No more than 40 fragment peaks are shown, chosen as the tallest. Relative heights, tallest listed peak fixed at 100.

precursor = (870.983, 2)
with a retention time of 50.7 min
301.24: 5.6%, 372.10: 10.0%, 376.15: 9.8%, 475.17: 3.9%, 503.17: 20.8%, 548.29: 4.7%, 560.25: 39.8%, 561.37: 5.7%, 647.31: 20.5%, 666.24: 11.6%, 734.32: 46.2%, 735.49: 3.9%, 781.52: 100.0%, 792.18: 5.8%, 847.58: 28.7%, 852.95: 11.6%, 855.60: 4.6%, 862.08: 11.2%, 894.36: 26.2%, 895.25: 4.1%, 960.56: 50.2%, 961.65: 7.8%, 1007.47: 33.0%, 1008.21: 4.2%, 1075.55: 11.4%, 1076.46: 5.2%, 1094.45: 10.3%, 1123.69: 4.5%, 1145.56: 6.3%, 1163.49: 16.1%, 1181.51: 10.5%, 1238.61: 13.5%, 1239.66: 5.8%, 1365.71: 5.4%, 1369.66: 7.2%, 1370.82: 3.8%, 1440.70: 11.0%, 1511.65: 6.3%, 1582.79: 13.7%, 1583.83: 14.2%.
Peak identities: 376.15 y1 +K(tmt), 560.25 y3 +PS, 647.31 y4 +S, 734.32 y5 +S, 847.58 y6 +I, 960.56 y7 +I, 1075.55 y8 +D, 1238.61 y9 +Y, 1369.66 y10 +M, 1440.70 y11 +A, 301.24 b1 +(tmt)-A, 372.10 b2 +A, 503.17 b3 +M, 666.24 b4 +Y, 781.52 b5 +D, 894.36 b6 +I, 1007.47 b7 +I, 1094.45 b8 +S, 1181.51 b9 +S, 1365.71 b11 +PS, 1163.49 b9-H2O, 475.17 a3, 862.08 precursor-H2O^2+, 561.37 y3 iso1, 735.49 y5 iso1, 895.25 b6 iso1, 961.65 y7 iso1, 1239.66 y9 iso1, 1370.82 y10 iso1
Matches:
1. (tmt)-AAMYDIISSPSK(tmt) [almost certain]
Calculated mass: 1739.9534 Da | Intensity explained: 87% | Bond coverage: 10 of 11 | Protein's organism: Homo sapiens | Neutral mass: 1739.951 Da | Stretches of unproven order: P10-S11

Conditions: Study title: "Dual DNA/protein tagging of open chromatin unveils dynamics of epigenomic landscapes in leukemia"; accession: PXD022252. Organism of origin: Homo sapiens. Experimental condition: material: nuclear lysate; extract: streptavidin enrichment of biotin-tagged chromatin proteins. Digestion of the proteins employed trypsin. Run on LTQ Orbitrap, fragmented with CID. MS2 resolution: low (0.5 m/z tolerance).